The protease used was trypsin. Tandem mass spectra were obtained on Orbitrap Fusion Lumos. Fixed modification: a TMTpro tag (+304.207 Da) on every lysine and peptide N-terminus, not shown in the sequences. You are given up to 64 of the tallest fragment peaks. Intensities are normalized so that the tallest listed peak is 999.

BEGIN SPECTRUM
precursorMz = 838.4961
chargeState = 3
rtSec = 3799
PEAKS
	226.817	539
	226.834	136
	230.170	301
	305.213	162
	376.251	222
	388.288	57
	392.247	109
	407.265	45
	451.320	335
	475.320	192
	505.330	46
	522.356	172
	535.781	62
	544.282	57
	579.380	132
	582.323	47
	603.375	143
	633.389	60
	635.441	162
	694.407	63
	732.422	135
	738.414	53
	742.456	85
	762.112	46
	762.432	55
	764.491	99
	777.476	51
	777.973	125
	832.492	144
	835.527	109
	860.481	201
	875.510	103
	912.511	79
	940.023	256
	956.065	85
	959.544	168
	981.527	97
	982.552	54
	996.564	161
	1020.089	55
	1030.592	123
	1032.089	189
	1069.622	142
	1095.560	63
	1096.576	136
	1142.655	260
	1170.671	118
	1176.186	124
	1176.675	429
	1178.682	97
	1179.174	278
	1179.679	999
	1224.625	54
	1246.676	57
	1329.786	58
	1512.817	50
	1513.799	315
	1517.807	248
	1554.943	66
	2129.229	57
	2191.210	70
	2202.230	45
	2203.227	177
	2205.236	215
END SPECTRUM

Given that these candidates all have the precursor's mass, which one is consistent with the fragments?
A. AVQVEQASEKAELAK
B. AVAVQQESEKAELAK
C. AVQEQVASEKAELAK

C. The b and y ion matches total 21 for A, 16 for B and 23 for C.

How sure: near certain
Ions assigned:
tag ion	305.213
b1	376.251
y1	451.320
b2	475.320
y2-17	505.330
y2	522.356
b3	603.375
y3	635.441
b4	732.422
y8^2	742.456
y4	764.491
y9^2	777.973
p-18^3	832.492
y5	835.527
b5	860.481
b11^2	875.510
b12^2	940.023
y12^2	956.065
b6	959.544
b13^2	996.564
y13^2	1020.089
b7	1030.592
b14^2	1032.089
y14^2	1069.622
b9	1246.676
y9	1554.943
Probably mixed in: SIQEAFDQK, charge 2, m/z 837.47; its peaks: y2 579.380, b3 633.389, y3 694.407, b4 762.432, y5 912.511, b7 1095.560